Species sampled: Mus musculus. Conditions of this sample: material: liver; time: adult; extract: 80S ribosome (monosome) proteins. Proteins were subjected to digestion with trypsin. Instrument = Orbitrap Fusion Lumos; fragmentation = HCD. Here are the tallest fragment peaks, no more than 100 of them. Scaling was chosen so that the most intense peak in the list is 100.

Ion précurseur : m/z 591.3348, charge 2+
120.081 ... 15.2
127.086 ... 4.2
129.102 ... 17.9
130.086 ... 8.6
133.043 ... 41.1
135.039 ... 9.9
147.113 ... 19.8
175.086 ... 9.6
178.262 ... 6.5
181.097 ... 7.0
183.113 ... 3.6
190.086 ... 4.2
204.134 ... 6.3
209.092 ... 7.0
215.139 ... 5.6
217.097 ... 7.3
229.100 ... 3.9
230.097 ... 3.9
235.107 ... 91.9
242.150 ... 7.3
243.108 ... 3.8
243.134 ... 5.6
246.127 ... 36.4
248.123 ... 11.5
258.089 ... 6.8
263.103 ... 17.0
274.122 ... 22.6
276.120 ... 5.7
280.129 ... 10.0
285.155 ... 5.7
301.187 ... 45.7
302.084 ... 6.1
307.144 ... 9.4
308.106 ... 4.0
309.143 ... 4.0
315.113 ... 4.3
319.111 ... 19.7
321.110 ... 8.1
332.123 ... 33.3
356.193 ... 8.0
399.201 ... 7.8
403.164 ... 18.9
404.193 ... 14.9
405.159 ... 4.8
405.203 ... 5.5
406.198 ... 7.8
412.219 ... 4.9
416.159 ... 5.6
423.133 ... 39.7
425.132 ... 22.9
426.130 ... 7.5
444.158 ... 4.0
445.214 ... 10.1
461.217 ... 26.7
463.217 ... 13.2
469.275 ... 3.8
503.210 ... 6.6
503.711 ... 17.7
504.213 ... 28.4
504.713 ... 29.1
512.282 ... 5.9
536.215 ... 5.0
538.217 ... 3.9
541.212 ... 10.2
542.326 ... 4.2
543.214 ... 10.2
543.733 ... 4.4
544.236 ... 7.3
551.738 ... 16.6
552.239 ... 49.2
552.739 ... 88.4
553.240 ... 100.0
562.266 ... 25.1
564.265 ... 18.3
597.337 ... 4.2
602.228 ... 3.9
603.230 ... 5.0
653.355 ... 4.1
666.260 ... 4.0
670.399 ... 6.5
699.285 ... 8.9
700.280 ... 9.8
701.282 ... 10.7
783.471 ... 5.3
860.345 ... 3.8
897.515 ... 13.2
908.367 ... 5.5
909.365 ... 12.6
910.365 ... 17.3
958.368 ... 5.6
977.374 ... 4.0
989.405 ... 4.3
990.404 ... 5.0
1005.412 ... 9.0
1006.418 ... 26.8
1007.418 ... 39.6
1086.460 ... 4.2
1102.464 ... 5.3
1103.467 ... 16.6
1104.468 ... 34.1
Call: [Carbamyl]-LQNLQLQPGK (0.40)
Fragment annotation: 147.113 (y1) | 204.134 (y2) | 301.187 (y3) | 542.326 (y5) | 783.471 (y7) | 897.515 (y8) | 285.155 (b2) | 399.201 (b3) | 512.282 (b4) | 130.086 (y1-17) | 412.219 (y4-17) | 653.355 (y6-17) | 129.102 (a1)